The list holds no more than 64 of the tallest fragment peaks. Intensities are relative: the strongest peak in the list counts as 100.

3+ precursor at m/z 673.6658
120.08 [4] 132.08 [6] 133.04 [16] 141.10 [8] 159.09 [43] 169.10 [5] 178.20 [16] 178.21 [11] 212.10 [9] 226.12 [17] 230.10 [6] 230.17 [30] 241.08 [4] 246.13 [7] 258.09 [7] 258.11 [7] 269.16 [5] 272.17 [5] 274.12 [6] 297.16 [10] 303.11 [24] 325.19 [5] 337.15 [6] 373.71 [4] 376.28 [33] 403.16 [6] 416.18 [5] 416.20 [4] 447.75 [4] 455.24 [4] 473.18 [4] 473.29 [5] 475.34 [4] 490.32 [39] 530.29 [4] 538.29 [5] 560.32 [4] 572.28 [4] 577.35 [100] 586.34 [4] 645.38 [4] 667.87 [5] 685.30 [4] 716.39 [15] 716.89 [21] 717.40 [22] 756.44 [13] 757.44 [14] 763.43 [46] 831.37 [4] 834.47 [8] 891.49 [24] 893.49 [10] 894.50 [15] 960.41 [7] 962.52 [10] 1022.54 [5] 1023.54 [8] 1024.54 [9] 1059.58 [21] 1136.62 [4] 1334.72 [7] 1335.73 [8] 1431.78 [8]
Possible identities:
1) AAC(cam)LESAQEPAGAWSNK(tmt) (confidence 99%)
Chemical formula: C83[13C]4H136N23[15N]O29S
Cleavages seen: 11 of 16
Protein match: Vigilin (Hdlbp, Q8VDJ3)
Protein positions: 51-67
Measured neutral mass: 2017.976 Da
Marked peaks:
mz,ion
133.04,C(cam) immonium
141.10,int PA-CO
159.09,W immonium
169.10,int PA
226.12,int PAG
230.17,whole tag
246.13,int C(cam)L-CO
258.11,int QE
274.12,int C(cam)L
297.16,int PAGA
303.11,b3
373.71,y4-NH3²⁺
376.28,y1
403.16,int C(cam)LE
416.18,int ESAQ
416.20,b4
473.29,y2-NH3
490.32,y2
530.29,y8²⁺
560.32,y3-NH3
577.35,y3
685.30,b7-H2O
763.43,y4
831.37,b8
834.47,y5
891.49,y6
960.41,b9
962.52,y7
1059.58,y8

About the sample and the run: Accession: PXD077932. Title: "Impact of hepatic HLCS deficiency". Derived from Mus musculus. Recorded for this sample: run type: fraction series; material: liver; genotype: Hlcs floxed; time: 24 h fasted; tmt mix: eGFP-injected control and iCre-injected Hlcs liver knockout; fraction: 22. Digestion: trypsin. Spectra were recorded on Orbitrap Fusion Lumos using HCD fragmentation.